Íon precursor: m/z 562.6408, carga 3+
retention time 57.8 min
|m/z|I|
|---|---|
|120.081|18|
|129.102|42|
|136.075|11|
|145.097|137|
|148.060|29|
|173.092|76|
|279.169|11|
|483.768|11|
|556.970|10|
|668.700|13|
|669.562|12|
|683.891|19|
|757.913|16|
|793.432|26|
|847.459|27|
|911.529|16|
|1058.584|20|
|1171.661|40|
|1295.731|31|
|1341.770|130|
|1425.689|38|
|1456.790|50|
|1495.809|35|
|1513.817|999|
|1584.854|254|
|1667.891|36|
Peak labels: [(148.060, "y1"), (1058.584, "y9"), (1171.661, "y10"), (1341.770, "y12"), (1456.790, "y13"), (1513.817, "y14"), (1584.854, "y15"), (173.092, "b2"), (911.529, "y8-H2O"), (1495.809, "y14-H2O"), (145.097, "a2")]
Plausible peptides:
1) TAGDGLIELRKLEAAE - probable, 90%
PTMs: none; Mass error: +0.6 ppm; Explained intensity: 85%; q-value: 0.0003; Source protein: Prohibitin 1 (PHB1, Q3T165); Neutral mass: 1684.901 Da

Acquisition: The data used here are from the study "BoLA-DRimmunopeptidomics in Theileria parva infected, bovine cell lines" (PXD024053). The sample originates from Bos taurus. There was no protease digestion in this experiment.